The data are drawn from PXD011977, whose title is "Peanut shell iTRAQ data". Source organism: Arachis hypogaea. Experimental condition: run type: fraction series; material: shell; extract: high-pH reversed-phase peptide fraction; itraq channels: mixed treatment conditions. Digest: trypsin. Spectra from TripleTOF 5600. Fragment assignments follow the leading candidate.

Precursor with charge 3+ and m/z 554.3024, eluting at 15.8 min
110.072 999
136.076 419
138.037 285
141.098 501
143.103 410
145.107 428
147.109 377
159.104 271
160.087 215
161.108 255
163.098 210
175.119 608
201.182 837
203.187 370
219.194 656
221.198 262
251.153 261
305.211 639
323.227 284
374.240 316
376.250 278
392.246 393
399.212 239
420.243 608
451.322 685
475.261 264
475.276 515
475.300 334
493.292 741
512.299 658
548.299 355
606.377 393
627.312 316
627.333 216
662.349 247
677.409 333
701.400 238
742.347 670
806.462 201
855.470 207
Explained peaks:
y(1) +R: 175.12
y(3) +HS: 399.21
y(4) +L: 512.30
y(5) +D: 627.31
y(6) +N(+0.98): 742.35
b(1) +(+304.21)-S: 392.25
b(2) +T: 493.29
b(3) +I: 606.38
b(4) +A: 677.41
b(5) +E: 806.46
b(2)-H2O: 475.28
precursor-H2O 3+: 548.30
imm(H): 110.07
intact tag: 305.21
Ranking:
1. (+304.21)-STIAELN(+0.98)DLHSR: fairly confident
PTMs: an iTRAQ 8-plex tag on the N-terminus and deamidation on N7
Monoisotopic mass: 1659.8735 Da
Precursor mass error: +7.2 ppm
Cleavages seen: 10 of 11
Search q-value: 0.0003
Order taken from the database: H10-S11